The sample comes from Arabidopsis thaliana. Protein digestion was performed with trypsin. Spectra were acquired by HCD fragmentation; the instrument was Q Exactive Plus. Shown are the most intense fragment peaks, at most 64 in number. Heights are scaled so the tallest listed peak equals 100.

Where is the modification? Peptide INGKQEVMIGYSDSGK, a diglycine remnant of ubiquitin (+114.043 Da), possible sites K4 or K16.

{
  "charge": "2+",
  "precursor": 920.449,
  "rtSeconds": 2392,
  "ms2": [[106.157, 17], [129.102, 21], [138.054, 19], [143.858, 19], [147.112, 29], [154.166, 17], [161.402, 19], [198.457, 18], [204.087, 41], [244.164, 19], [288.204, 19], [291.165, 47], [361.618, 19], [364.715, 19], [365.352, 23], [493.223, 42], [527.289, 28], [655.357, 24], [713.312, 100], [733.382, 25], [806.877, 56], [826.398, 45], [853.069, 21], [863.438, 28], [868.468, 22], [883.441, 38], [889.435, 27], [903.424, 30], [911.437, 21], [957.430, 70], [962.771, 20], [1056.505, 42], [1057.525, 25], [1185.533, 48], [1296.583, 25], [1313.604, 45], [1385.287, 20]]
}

y7 at 713.312, y9 at 957.430 and y11 at 1185.533 will fit K4 but will not fit K16. The site is K4, that is, INGK(+114.04)QEVMIGYSDSGK.

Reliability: very high
Assignments:
129.102,y1-H2O
147.112,y1
291.165,y3
493.223,y5
527.289,b4
655.357,b5
713.312,y7
806.877,y14^2
826.398,y8
911.437,prec-H2O^2
957.430,y9
1056.505,y10
1185.533,y11
1296.583,y12-NH3
1313.604,y12